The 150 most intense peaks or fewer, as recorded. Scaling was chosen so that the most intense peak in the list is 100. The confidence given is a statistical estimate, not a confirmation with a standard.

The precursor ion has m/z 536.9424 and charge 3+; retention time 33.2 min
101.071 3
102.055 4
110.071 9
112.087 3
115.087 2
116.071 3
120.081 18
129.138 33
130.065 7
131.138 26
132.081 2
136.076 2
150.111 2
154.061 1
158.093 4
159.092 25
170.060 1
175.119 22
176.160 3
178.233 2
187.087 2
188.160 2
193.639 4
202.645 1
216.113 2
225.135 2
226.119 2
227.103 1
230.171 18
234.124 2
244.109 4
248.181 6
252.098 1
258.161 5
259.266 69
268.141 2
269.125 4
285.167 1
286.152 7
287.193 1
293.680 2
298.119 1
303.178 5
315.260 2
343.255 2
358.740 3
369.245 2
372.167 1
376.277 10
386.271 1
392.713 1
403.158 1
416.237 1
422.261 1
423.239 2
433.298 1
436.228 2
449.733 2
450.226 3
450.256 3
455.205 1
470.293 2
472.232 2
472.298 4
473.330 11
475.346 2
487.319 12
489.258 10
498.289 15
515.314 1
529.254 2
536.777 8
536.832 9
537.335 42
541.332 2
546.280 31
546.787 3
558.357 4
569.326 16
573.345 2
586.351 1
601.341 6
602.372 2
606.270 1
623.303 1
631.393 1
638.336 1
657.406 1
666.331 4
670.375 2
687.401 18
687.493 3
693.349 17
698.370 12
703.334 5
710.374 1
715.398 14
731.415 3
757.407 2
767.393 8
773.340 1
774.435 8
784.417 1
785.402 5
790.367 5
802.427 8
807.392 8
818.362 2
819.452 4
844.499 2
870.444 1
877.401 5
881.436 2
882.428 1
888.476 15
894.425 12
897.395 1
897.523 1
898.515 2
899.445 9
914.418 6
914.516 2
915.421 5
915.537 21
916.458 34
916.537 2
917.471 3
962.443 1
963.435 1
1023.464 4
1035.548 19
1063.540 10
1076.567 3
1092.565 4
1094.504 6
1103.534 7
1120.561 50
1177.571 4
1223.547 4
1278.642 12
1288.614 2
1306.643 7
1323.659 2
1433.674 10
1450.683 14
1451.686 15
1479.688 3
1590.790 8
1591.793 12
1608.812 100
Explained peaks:
1608.812,prec
1120.561,b8
129.138,tag reporter
546.280,y4
131.138,tag reporter
159.092,imm W
175.119,y1
1035.548,a7
120.081,imm F
230.171,intact tag
687.401,a4
693.349,y5
569.326,b3-NH3
498.289,b2-NH3
715.398,b4
1278.642,a9
487.319,a2
894.425,y7
698.370,b4-NH3
1063.540,b7
489.258,y3
899.445,b6-NH3
774.435,a5
802.427,b5
807.392,y6
1103.534,b8-NH3
286.152,y2-NH3
1306.643,b9
1094.504,y9
785.402,b5-NH3
877.401,y7-NH3
303.178,y2
790.367,y6-NH3
258.161,b2²⁺
1223.547,y10
102.055,imm E
1023.464,y8
193.639,b1²⁺
1092.565,a8
558.357,a3
158.093,y1-NH3
244.109,internal GW
101.071,imm Q
450.226,b6-NH3²⁺
112.087,imm R-NH3
529.254,y4-NH3
216.113,internal GW-CO
293.680,b3²⁺
449.733,b6-H2O²⁺
472.232,y3-NH3
586.351,b3
515.314,b2
784.417,b5-H2O
392.713,b5-H2O²⁺
386.271,b1
285.167,b3-NH3²⁺
372.167,internal GWQ
Proposed sequence: (tmt)-REAESNFGWQR
Assignment confidence: confident, 99%
Alternatives: n/a
PTMs: a TMT 6/10/11-plex tag on the N-terminus; Chemical formula: C67[13C]4H106N21[15N]O21; Theoretical neutral mass: 1607.8007 Da; Explained intensity: 57%; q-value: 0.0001; Protein match: Spore coat protein SA (cotSA, P46915); Taxon: Bacillus subtilis; Observed mass: 1607.805 Da; Order not fixed by the main ion series: none

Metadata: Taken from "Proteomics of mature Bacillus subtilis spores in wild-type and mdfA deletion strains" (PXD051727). Species of origin: Bacillus subtilis PY79. Conditions of this sample: strain: PY79; material: mature spores; extract: high pH reversed-phase peptide fraction; fraction: 3. Peptides were produced with trypsin as the protease. Data acquired on Orbitrap Fusion.